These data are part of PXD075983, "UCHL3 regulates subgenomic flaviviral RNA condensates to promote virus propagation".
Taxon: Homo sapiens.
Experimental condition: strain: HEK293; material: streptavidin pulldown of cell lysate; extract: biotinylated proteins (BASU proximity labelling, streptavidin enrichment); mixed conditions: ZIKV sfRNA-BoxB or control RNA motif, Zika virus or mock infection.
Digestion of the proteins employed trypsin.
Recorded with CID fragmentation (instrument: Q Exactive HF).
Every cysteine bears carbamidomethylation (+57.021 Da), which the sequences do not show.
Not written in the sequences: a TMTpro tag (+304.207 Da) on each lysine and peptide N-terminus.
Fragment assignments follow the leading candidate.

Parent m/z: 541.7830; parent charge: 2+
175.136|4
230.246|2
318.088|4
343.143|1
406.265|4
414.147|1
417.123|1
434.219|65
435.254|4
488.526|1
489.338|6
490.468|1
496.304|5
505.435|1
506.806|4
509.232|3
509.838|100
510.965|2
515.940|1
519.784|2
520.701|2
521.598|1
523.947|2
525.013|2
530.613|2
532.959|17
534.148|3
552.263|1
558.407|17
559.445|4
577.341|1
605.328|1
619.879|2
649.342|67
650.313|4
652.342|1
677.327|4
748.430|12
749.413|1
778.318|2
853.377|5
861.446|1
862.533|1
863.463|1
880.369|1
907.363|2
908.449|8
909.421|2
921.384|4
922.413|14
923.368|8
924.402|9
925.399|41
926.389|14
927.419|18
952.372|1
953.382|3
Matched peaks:
434.22 y3 +VCR
677.33 y6 +GAD
406.27 b1 +T
649.34 b4 +GAD
748.43 b5 +V
908.45 b6 +C
First choice: TGADVCR
Estimated confidence: fairly high
Lower-ranked matches: none
PTMs: only the fixed ones | Calculated monoisotopic mass: 1081.5511 Da | Explained intensity: 32% | Backbone bonds with an ion: 4 of 6 | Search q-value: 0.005 | Protein: Condensin-2 complex subunit G2 (NCAPG2, Q86XI2) | Residues: 179-185 | Organism: Homo sapiens | Stretches of unproven order: G2-D4